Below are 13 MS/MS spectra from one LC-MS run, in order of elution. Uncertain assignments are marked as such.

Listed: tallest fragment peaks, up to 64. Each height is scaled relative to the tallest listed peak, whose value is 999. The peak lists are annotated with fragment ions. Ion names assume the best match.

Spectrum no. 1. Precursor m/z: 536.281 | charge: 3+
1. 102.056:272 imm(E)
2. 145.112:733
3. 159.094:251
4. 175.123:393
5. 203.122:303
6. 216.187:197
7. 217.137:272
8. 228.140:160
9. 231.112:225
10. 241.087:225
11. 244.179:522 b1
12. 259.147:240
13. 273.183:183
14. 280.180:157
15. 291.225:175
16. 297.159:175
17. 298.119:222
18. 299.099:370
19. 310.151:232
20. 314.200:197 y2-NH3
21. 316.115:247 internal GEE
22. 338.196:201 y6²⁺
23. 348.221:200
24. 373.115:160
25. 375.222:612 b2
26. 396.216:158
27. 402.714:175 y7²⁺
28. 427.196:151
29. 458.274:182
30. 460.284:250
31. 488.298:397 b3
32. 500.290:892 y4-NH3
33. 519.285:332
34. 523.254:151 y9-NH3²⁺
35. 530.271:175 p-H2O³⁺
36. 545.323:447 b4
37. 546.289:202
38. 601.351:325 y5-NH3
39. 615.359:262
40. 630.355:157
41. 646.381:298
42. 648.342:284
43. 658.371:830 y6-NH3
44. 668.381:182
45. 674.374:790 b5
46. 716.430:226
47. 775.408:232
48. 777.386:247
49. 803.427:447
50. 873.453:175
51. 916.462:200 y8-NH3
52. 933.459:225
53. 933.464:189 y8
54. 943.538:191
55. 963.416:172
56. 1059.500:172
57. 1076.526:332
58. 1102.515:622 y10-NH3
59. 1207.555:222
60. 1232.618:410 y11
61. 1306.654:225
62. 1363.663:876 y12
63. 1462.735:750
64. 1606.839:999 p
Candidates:
  [iTRAQ4plex]-VMLGEEEGTSVRR: 99%

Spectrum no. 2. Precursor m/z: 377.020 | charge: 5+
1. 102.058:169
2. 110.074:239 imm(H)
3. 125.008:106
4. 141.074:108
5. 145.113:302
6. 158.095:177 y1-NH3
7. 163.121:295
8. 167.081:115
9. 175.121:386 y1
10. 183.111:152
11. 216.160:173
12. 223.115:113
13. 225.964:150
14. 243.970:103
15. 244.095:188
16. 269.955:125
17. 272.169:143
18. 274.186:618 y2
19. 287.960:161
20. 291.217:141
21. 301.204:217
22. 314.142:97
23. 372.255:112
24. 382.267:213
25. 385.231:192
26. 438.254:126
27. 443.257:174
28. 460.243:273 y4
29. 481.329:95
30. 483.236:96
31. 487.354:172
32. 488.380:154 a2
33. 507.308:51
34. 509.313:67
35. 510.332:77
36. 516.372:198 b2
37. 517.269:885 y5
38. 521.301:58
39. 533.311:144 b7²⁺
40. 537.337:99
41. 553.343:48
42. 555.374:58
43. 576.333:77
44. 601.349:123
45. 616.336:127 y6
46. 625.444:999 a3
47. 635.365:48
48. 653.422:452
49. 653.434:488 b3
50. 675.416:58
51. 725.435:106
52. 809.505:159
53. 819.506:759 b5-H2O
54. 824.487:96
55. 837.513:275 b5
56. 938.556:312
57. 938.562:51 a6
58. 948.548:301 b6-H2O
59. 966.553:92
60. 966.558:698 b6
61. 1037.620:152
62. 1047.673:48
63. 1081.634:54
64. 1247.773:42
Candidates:
  [iTRAQ4plex]-VK[iTRAQ4plex]HPSEVVTVGGEVR: 99%

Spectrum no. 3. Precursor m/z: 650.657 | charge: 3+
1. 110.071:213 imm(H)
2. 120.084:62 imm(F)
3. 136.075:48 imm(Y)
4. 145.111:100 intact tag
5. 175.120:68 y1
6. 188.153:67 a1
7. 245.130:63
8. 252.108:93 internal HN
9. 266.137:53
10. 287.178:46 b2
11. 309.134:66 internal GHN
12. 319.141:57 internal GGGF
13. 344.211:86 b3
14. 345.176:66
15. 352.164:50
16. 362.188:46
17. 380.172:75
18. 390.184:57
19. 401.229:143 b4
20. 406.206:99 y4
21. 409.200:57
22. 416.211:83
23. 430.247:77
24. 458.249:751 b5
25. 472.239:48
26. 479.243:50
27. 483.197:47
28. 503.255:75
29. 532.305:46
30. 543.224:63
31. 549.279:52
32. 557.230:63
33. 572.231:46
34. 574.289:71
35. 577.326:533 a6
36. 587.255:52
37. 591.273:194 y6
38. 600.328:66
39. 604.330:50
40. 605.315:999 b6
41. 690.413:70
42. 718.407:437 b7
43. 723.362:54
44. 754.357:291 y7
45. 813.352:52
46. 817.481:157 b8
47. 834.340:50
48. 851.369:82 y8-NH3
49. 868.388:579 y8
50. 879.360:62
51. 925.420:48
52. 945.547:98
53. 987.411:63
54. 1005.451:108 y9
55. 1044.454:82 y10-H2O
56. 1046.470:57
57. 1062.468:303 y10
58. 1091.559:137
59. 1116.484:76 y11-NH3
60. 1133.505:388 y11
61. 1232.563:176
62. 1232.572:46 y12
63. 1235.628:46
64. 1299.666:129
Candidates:
  [iTRAQ4plex]-AAGGGFIVAGHNYGQGSSR: 99%

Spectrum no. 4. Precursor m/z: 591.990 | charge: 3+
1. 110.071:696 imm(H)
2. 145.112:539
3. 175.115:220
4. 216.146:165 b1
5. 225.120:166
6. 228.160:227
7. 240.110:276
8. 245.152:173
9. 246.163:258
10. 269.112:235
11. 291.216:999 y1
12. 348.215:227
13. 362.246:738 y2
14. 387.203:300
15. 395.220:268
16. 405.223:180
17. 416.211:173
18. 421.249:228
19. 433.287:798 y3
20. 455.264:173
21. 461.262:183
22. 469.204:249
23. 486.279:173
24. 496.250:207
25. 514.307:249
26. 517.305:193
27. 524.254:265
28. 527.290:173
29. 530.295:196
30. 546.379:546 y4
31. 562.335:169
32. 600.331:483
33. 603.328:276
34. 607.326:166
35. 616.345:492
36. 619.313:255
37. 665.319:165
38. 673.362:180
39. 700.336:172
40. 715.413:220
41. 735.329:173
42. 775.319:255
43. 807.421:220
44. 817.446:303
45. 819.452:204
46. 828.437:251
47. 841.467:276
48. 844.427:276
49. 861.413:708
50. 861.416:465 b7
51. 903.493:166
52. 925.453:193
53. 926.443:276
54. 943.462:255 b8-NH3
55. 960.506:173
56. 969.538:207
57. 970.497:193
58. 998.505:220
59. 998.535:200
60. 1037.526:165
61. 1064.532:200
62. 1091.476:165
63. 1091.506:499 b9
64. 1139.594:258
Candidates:
  [iTRAQ4plex]-ATSARDDVMHLAAK[iTRAQ4plex]: 99%

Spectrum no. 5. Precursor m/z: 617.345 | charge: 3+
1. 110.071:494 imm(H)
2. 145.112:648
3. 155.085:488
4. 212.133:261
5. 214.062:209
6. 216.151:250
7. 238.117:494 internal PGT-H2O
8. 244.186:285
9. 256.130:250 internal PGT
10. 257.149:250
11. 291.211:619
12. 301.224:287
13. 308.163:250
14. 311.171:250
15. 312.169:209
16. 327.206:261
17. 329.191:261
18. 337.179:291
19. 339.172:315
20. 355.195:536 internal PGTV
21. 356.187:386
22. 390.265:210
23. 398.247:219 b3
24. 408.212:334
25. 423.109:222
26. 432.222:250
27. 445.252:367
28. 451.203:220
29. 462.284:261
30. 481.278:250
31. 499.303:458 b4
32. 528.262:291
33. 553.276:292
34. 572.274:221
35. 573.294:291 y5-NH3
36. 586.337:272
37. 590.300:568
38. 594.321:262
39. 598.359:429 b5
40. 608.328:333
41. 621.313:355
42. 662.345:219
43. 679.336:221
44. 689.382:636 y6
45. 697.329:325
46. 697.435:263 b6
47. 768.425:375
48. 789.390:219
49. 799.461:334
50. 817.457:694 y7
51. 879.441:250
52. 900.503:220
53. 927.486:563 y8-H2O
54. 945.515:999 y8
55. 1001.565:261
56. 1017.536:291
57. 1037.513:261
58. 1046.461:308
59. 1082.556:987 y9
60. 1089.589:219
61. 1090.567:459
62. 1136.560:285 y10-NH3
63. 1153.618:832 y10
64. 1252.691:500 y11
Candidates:
  [iTRAQ4plex]-VPGTVVAHQQVQLSSR: 99%

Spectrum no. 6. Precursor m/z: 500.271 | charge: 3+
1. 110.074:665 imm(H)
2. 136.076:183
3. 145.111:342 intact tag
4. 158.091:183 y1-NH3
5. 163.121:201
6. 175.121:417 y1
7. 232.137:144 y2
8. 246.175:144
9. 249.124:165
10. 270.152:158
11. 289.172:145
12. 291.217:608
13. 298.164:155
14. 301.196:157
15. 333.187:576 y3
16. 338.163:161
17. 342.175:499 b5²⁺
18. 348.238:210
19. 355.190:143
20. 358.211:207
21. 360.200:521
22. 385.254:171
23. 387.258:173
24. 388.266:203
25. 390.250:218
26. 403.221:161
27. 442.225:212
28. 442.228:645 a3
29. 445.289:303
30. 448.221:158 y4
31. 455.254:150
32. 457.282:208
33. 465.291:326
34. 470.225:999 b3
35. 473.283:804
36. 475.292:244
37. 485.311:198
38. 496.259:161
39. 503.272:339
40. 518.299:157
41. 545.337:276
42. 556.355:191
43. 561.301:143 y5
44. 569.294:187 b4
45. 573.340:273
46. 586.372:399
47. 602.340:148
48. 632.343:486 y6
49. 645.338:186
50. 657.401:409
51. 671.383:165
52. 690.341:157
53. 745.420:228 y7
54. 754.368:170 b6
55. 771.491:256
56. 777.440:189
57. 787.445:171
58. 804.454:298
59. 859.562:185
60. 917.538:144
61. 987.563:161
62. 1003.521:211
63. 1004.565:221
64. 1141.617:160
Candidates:
  [iTRAQ4plex]-MGHVNALALDTGR: 99%

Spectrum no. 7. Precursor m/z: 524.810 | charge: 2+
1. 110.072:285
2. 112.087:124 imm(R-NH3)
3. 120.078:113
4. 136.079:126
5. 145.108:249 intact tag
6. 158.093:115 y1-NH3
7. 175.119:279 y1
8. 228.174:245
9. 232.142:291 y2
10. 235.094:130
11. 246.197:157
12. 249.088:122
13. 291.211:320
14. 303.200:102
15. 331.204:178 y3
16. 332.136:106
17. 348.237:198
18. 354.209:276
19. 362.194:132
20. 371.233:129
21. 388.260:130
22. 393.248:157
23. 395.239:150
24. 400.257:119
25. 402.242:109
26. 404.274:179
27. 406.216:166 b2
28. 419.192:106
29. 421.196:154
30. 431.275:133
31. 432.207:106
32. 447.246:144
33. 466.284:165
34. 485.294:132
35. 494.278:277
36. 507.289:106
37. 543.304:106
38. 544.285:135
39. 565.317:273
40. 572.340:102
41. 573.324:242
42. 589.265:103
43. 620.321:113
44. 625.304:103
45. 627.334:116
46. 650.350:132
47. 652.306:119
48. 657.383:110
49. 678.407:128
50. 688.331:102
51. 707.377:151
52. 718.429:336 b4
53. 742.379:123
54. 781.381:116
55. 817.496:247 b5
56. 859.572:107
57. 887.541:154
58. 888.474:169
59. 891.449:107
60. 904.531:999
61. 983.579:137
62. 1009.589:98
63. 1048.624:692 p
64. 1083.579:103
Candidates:
  [iTRAQ4plex]-FNRRVGR: 90%

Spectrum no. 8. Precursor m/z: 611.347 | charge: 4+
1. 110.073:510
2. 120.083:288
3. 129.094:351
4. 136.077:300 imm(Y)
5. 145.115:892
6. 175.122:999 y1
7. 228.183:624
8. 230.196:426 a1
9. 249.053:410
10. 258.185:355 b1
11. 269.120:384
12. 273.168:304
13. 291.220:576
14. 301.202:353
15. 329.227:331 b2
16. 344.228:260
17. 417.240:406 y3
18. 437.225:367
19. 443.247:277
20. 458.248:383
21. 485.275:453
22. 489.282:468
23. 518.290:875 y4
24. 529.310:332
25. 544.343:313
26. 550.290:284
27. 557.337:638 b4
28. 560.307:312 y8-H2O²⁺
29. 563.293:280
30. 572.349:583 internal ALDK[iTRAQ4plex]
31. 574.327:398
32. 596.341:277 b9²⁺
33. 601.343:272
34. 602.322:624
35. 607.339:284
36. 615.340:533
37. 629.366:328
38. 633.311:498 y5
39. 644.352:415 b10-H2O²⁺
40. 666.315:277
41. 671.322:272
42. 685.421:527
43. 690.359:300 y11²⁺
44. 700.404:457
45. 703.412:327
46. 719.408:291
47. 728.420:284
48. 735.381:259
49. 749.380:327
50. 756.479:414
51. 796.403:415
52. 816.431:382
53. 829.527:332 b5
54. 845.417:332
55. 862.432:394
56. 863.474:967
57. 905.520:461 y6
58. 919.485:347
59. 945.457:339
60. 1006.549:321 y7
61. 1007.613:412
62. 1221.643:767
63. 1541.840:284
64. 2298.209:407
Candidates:
  [iTRAQ4plex]-LALDK[iTRAQ4plex]AYGANMTK[iTRAQ4plex]DTIER: 90%

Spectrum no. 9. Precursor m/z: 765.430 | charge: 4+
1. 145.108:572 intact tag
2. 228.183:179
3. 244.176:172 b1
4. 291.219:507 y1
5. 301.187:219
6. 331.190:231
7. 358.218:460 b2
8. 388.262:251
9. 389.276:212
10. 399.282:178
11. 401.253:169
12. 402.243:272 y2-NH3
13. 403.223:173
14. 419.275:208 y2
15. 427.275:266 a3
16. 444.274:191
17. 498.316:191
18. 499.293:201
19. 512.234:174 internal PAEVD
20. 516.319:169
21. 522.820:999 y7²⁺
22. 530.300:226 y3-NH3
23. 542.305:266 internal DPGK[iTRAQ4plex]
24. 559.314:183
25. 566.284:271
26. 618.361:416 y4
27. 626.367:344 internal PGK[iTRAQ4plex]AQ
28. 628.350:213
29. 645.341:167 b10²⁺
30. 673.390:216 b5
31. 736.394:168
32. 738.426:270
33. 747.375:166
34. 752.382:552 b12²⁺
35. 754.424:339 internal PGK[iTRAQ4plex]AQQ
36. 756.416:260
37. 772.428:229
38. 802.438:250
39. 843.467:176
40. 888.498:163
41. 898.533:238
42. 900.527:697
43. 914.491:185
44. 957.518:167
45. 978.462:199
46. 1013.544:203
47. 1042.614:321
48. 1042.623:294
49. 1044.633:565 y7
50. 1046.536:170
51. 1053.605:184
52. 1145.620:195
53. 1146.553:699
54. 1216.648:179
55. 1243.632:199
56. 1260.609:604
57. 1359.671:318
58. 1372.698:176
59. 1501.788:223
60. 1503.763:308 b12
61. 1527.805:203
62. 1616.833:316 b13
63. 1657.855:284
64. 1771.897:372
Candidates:
  [iTRAQ4plex]-VNPAFYRPAEVDILIGDPGK[iTRAQ4plex]AQQK[iTRAQ4plex]: 90%

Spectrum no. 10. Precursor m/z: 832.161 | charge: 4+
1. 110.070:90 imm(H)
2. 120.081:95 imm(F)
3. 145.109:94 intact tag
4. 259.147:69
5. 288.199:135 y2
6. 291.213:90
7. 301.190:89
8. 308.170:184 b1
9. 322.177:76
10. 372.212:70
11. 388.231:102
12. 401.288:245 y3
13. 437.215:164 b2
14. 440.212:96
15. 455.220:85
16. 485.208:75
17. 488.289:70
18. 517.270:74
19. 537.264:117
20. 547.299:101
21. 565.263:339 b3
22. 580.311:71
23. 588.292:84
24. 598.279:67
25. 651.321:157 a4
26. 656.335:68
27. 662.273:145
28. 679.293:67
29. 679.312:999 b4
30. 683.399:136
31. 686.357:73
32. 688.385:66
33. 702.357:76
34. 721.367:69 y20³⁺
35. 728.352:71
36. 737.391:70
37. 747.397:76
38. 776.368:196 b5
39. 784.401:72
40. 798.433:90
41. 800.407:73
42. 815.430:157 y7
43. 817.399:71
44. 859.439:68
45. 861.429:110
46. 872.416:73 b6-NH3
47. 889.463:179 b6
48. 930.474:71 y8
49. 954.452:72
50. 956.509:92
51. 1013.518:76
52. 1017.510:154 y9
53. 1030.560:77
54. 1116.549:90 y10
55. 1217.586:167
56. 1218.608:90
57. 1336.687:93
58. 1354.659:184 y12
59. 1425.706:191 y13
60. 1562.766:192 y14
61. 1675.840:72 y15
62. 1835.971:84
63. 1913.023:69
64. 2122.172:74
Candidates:
  [iTRAQ4plex]-YEQNPLFQTSANILHAHTVSDNANDIRI: 98%

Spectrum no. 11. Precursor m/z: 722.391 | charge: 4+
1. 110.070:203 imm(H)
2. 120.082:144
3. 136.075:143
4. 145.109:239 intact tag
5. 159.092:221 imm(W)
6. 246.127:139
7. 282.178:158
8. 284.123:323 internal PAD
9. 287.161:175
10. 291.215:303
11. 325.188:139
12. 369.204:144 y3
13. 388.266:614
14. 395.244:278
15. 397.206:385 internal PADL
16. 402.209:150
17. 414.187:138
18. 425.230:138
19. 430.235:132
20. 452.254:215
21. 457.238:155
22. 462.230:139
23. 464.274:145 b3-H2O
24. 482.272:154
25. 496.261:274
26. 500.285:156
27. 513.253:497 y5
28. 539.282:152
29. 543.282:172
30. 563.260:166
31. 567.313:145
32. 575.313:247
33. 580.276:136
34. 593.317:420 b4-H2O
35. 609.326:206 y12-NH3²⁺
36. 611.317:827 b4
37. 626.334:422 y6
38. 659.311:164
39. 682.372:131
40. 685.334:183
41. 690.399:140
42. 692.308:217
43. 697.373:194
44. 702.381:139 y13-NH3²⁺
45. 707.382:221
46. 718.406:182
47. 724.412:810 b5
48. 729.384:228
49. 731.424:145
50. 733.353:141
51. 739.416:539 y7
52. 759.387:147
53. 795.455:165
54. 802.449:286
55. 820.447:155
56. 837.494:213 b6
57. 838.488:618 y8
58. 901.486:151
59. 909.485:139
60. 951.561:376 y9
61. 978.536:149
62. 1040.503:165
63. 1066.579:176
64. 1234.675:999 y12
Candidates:
  [iTRAQ4plex]-HISELIIDESNAWPADLVIIGSHGR: 90%

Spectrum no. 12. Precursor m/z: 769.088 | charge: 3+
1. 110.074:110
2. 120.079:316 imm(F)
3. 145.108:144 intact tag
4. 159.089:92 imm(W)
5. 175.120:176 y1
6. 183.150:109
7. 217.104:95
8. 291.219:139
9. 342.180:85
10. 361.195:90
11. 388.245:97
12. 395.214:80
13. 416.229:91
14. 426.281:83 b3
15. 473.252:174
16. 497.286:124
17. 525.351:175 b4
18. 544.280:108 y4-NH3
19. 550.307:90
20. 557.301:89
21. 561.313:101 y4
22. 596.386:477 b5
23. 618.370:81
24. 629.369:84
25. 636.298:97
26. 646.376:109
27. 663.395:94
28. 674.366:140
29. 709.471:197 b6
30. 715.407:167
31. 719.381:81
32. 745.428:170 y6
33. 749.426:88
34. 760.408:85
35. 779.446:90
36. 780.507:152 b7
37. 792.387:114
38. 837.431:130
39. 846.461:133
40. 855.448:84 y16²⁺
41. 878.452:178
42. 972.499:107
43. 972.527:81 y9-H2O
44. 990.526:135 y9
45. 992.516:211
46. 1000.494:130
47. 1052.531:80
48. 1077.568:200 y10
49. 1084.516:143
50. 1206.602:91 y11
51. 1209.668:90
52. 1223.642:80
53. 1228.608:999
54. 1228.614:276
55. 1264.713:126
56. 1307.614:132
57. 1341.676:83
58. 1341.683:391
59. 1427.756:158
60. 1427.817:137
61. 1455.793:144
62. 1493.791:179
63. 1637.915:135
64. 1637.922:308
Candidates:
  [iTRAQ4plex]-APIVAIAAFTESGSTALWLSR: 99%

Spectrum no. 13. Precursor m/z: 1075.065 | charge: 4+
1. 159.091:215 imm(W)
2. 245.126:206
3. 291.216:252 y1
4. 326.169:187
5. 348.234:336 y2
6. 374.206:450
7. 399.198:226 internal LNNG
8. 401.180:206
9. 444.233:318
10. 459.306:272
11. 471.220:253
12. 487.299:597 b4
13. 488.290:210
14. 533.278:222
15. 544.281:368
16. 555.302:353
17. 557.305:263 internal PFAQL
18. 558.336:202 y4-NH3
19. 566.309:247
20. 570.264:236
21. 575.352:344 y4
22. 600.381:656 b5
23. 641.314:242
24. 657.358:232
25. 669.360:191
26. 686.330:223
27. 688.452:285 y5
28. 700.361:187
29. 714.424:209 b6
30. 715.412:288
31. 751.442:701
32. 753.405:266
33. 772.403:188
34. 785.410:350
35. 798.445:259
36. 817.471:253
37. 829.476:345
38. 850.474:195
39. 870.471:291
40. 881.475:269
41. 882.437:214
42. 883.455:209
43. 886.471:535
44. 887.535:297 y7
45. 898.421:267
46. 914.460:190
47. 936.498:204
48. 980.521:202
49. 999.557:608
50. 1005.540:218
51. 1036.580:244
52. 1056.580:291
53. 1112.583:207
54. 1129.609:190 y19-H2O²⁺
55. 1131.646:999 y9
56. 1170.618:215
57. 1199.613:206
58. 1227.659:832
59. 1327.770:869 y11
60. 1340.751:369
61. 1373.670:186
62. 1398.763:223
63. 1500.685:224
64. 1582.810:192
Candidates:
  [iTRAQ4plex]-TAGLLNNGLGGNIGGGAQAQLMDAWINFAPVPFAQLQVGK[iTRAQ4plex]: 60%

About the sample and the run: Derived from Acidithiobacillus ferrooxidans ATCC 53993. Experimental condition: strain: ATCC 53993; material: cells; itraq mix: control (114), adapted to 100 mM CdSO4 (115), 60 min shock in 75 mM CdSO4 (116). Proteins were subjected to digestion with trypsin. These spectra were measured on TripleTOF 5600.